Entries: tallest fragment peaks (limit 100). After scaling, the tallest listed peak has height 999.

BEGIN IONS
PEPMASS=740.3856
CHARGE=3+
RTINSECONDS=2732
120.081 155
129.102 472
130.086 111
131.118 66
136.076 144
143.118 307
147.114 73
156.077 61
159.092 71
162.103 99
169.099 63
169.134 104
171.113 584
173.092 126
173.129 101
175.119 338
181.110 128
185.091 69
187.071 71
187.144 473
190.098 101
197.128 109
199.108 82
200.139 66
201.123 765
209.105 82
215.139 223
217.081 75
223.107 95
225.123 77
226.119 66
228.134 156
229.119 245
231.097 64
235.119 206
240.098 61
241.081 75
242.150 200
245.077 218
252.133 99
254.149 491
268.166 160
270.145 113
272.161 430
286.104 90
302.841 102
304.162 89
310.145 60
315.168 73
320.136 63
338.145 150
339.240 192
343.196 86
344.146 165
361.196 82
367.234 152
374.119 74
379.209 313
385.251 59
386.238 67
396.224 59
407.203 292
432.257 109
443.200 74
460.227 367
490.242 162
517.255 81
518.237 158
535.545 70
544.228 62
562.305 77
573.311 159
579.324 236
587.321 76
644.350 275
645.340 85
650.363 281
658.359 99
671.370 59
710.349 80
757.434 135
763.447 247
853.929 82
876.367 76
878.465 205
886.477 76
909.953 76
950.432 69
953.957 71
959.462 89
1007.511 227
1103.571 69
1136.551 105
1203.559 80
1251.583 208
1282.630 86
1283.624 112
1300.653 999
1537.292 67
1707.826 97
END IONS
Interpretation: VATLQPTAHPTSEELAIGNNR 0.99
Monoisotopic mass: 2218.1342 Da | Mass error: +0.3 ppm | Matched intensity: 35% | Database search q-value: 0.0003 | Precursor neutral mass: 2218.135 Da | Stretches of unproven order: V1-A2, L4-Q5, P6-H9, P10-E13, G18-N20
Labelled peaks: a2 143.12; b2 171.11; y1 175.12; int AIG 242.15; int PTA-H2O 252.13; b3-H2O 254.15; int PTA 270.15; b3 272.16; int TLQ 343.20; b4-H2O 367.23; int PTAH 407.20; y4-NH3 443.20; y4 460.23; int PTSEE 544.23; y5 573.31; y6 644.35; y13-H2O++ 710.35; y7 757.43; y16++ 853.93; y8 886.48; y12-NH3 1283.62; y12 1300.65

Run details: Proteins were proteolysed with trypsin. Analysis was carried out on Q Exactive HF.